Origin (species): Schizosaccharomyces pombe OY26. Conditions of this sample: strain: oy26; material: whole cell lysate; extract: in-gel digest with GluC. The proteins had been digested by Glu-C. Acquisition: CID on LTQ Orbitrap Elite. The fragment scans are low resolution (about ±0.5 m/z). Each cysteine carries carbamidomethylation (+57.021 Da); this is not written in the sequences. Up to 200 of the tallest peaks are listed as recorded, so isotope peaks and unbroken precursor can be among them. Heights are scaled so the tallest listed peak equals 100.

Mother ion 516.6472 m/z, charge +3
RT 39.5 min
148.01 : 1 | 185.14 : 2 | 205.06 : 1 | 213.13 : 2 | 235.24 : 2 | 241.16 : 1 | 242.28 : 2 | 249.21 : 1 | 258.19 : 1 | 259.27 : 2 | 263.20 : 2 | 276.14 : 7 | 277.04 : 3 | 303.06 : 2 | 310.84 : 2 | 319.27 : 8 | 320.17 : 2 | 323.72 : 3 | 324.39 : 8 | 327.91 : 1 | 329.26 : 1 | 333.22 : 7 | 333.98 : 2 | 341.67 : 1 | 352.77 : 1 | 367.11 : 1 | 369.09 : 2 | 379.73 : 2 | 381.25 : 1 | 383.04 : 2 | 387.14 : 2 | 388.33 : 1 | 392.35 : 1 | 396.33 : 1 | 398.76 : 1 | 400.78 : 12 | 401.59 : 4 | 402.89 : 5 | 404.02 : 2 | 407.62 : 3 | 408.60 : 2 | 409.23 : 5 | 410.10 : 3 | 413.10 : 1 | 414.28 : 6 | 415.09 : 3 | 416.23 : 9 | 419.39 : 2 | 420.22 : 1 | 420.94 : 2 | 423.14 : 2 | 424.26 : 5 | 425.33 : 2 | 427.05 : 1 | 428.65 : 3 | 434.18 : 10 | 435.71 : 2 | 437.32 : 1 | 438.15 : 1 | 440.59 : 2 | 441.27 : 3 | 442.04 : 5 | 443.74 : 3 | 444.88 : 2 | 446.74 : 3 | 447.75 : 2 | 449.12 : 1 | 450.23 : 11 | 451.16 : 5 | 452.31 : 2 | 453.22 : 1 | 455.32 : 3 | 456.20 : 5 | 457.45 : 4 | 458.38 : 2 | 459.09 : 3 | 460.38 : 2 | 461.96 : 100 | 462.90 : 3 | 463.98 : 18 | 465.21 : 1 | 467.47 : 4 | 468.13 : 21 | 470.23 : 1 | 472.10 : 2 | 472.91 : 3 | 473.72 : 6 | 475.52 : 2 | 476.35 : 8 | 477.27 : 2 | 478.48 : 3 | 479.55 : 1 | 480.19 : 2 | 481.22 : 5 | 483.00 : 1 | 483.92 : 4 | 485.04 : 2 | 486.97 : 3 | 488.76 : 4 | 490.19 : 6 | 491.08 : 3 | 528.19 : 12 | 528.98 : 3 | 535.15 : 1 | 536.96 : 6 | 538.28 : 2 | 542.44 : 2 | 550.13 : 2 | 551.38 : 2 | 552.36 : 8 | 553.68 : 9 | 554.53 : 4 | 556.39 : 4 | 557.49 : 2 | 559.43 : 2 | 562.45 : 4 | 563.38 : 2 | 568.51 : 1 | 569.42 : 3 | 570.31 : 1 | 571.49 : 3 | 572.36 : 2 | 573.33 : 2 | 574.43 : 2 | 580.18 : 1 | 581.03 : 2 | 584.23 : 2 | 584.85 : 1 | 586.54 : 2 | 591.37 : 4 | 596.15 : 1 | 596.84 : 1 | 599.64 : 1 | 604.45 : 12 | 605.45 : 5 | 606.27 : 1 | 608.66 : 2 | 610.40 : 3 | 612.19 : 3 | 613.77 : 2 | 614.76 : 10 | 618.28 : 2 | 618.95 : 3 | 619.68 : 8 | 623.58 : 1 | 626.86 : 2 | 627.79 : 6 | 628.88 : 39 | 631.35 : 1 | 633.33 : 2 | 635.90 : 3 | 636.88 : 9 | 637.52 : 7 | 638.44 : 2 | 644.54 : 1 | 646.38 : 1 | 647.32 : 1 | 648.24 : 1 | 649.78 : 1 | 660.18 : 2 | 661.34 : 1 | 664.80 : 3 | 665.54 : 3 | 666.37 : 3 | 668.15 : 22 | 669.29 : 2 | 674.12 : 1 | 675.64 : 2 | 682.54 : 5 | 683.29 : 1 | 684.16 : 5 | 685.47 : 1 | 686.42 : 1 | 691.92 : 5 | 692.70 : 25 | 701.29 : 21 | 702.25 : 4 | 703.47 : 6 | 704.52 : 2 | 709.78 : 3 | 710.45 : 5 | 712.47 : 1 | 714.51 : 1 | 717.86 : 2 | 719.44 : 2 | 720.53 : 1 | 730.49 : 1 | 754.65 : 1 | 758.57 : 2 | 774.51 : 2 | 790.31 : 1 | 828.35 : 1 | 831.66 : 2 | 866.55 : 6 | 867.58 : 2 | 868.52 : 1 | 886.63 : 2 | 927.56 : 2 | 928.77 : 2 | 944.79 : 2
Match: QGVRKIYVKSIKE
ID confidence: 0.99
Mods: none | Elemental formula: C70H122N20O19 | Intensity explained: 27% | Cleavages seen: 8 of 12 | Organism: Schizosaccharomyces pombe
Matched peaks: 476.35 -> y4, 604.45 -> y5, 703.47 -> y6, 866.55 -> y7, 434.18 -> y7++, 441.27 -> b4, 569.42 -> b5, 682.54 -> b6, 636.88 -> b11++, 701.29 -> b12++, 552.36 -> b5-NH3, 463.98 -> b8-H2O++, 461.96 -> b12-H2O+++, 477.27 -> y4 13C, 570.31 -> b5 13C, 605.45 -> y5 13C, 704.52 -> y6 13C, 867.58 -> y7 13C